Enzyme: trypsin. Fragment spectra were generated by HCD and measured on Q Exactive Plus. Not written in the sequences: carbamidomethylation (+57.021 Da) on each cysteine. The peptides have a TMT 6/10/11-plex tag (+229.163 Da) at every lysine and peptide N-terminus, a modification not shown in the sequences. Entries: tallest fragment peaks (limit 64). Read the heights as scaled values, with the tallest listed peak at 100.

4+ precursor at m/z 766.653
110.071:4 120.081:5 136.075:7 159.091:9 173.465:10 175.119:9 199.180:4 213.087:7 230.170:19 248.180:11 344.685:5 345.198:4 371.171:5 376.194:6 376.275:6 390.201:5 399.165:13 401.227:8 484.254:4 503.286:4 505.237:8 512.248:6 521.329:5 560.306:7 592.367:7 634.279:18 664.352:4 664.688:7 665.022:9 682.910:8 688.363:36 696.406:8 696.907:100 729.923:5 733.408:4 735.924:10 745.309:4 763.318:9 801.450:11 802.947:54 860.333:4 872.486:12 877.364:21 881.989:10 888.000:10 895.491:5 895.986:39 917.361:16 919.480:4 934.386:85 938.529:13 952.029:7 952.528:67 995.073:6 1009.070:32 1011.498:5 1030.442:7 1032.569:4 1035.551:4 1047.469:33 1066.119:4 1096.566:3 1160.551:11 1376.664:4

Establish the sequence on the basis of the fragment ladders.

Precursor m/z = 766.653, charge = 4+, neutral mass = 3062.583 Da.

Reading the y ions from the C-terminus, with water plus a proton (19.018) as the start:
y1 175.119: +156.101 = R
y3 376.194: +201.075 = a mass that would fit N + S
y4 505.237: +129.043 = E
y5 634.279: +129.042 = E
y6 763.318: +129.039 = E
y7 877.364: +114.046 = N
y8 934.386: +57.022 = G
y9 1047.469: +113.083 = L/I
y10 1160.551: +113.082 = L/I
From the final y ion to the full peptide (MH+): 1903.04 = unidentified residues

The b ladder begins at 1.007 (a proton) and is read from the N-terminus:
b1 390.201: +389.194 = C(+57.02) with the terminal +229.16
b2 503.286: +113.085 = L/I
b3 560.306: +57.020 = G
b4 688.363: +128.057 = Q
b5 801.450: +113.087 = L/I
b6 872.486: +71.036 = A
b7 1035.551: +163.065 = Y

Given the precursor mass, the b ion at 1035.551 and the y ion at 1160.551 break bonds that are 868.50 apart: unidentified residues

So far the sequence reads CLGQLAY[gap 868.50]LLGNEEE[gap 201.075]R, with masses in place of the unread parts. Each L may be isoleucine.

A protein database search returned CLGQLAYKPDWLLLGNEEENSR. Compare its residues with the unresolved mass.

K[+229.1629]PDWL weighs 868.501, for the gap of 868.50.
NS weighs 201.075, for the gap of 201.075.
Total: 3062.590 Da calculated, 3062.583 Da from the precursor.

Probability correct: 0.99
Matched peaks: immonium Y 136.075, immonium W 159.091, y1 175.119, internal PD 213.087, whole tag 230.170, y3 376.194, b1 390.201, internal PDW 399.165, b2 503.286, y4 505.237, internal PDWL 512.248, internal YK 521.329, b3 560.306, internal AYK 592.367, y5 634.279, b4 688.363, b8 2+ 696.907, internal YKPD 733.408, y6-H2O 745.309, y6 763.318, b5 801.450, b10 2+ 802.947, y7-NH3 860.333, b6 872.486, y7 877.364, b11 2+ 895.986, y8-NH3 917.361, y8 934.386, b12 2+ 952.528, b13 2+ 1009.070, y9-NH3 1030.442, b7 1035.551, y9 1047.469, y16 2+ 1096.566, y10 1160.551